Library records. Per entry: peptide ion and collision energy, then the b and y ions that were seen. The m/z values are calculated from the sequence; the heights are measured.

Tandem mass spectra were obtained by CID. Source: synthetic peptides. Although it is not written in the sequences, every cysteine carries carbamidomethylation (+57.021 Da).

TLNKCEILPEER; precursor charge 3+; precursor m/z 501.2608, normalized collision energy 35
175.119; 1 "y1+"
215.139; 6 "b2+"
265.632; 30 "y4++"
304.162; 4 "y2+"
309.157; 1 "b5++"
322.174; 11 "y5++"
373.679; 2 "b6++"
378.716; 2 "y6++"
430.221; 19 "b7++"
433.204; 5 "y3+"
443.237; 6 "y7++"
457.277; 19 "b4+"
486.763; 73 "b8++"
523.253; 2 "y8++"
530.257; 100 "y4+"
535.289; 1 "b9++"
587.300; 3 "y9++"
599.810; 2 "b10++"
617.308; 4 "b5+"
643.341; 18 "y5+"
644.322; 73 "y10++"
664.332; 2 "b11++"
700.864; 1 "y11++"
746.350; 3 "b6+"
756.425; 2 "y6+"
859.434; 10 "b7+"
972.518; 8 "b8+"

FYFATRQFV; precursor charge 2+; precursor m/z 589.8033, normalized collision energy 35
265.155; 11 "y2+"
311.139; 37 "b2+"
393.213; 5 "y3+"
393.700; 1 "b6++"
434.737; 16 "y7++"
458.207; 31 "b3+"
516.269; 8 "y8++"
529.245; 12 "b4+"
531.264; 100 "b8++"
549.314; 15 "y4+"
630.292; 5 "b5+"
650.362; 30 "y5+"
721.399; 38 "y6+"
786.393; 16 "b6+"
868.468; 96 "y7+"
914.452; 35 "b7+"
1031.531; 2 "y8+"
1061.520; 8 "b8+"

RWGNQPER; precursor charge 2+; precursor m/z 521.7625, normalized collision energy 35
175.119; 52 "y1+"
321.659; 2 "b5++"
343.188; 8 "b2+"
400.209; 5 "b3+"
401.214; 18 "y3+"
443.712; 8 "y7++"
514.252; 100 "b4+"
529.273; 2 "y4+"
642.311; 70 "b5+"
643.316; 22 "y5+"
700.337; 25 "y6+"
868.406; 83 "b7+"
886.417; 60 "y7+"